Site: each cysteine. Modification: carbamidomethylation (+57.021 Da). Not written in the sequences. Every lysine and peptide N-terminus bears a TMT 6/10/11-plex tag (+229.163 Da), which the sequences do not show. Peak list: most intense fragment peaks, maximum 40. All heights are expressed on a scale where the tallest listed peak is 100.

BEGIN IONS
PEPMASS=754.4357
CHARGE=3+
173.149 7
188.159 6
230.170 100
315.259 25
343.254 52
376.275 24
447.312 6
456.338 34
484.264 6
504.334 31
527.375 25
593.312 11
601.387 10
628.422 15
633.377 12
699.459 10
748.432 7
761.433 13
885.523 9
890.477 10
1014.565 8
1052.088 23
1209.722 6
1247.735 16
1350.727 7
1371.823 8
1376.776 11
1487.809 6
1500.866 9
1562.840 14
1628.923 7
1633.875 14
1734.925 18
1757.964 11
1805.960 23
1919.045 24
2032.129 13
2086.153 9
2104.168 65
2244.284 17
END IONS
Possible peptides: {"LLATAGEEKEQEGAK": "99%"}
PTMs: only the fixed ones
Elemental formula: C90[13C]12H172N21[15N]3O32
Theoretical neutral mass: 2260.2883 Da
Mass error: -1.3 ppm
Intensity explained: 75%
Cleavages seen: 13 of 14
Protein match: Probable succinyl-diaminopimelate desuccinylase (dapE, Q931I4)
Protein's organism: Staphylococcus aureus
Neutral mass: 2260.285 Da
Fragment assignments:
ion	m/z
intact tag	230.170
b1+	343.254
b2+	456.338
y3+	504.334
b3+	527.375
a1+	315.259
y1+	376.275
y14+	1919.045
y13+	1805.960
y12+	1734.925
y7+	1247.735
b4+	628.422
y10+	1562.840
y11+	1633.875
y5+	761.433
y4+	633.377
b12+	1757.964
y8+	1376.776
y6+	890.477
b5+	699.459
b10+	1500.866
b7+	885.523
b9+	1371.823
b8+	1014.565
p-H2O+++	748.432
b11+	1628.923
y9-H2O+	1487.809
y2+	447.312

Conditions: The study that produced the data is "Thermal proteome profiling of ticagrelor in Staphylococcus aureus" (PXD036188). This one is from Staphylococcus aureus. Sample details: tmt mix: ticagrelor doses and temperatures (2D thermal proteome profiling). Proteolysis was carried out with trypsin. Measurements were performed with Q Exactive as the instrument.